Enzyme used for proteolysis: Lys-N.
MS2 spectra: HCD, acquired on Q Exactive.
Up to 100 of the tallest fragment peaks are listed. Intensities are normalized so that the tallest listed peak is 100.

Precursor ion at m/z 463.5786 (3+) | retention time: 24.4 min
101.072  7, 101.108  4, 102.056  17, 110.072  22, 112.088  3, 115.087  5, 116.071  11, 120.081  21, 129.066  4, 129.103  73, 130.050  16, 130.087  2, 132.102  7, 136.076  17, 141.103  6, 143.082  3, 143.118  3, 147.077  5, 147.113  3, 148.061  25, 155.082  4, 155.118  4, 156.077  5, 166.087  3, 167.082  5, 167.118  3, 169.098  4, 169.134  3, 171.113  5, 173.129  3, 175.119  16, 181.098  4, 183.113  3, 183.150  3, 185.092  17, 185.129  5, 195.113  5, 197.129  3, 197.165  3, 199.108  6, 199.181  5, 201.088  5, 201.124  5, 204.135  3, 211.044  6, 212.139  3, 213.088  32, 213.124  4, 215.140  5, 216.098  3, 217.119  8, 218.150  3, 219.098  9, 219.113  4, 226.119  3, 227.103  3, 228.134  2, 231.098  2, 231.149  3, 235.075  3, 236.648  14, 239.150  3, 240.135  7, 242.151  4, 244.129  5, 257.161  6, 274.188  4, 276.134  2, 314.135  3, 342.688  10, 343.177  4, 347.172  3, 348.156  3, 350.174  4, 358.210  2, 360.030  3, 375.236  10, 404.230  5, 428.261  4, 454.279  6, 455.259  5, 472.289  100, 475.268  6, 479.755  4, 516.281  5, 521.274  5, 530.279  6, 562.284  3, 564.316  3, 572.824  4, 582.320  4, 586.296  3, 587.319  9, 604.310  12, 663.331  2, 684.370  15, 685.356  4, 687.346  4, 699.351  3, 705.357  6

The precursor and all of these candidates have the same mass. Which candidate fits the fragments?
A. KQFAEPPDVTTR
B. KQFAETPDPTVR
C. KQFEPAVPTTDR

B, i.e. KQFAETPDPTVR. Matched fragment ions of the b and y series: 5 for A, 13 for B and 3 for C.

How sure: high, 99%
Marked peaks: 472.289 -> y4; 120.081 -> imm F; 102.056 -> imm E; 175.119 -> y1; 684.370 -> y6; 236.648 -> y4++; 604.310 -> b5; 375.236 -> y3; 342.688 -> y6++; 587.319 -> y5; 240.135 -> b2-NH3; 101.072 -> imm Q; 454.279 -> y4-H2O; 475.268 -> b4; 257.161 -> b2; 705.357 -> b6; 455.259 -> y4-NH3; 404.230 -> b3; 687.346 -> b6-H2O; 101.108 -> a1; 274.188 -> y2; 314.135 -> int. TPD; 239.150 -> b2-H2O; 348.156 -> int. FAE; 112.088 -> imm R-NH3; 347.172 -> int. QFA; 586.296 -> b5-H2O; 358.210 -> y3-NH3; 228.134 -> y4-NH3++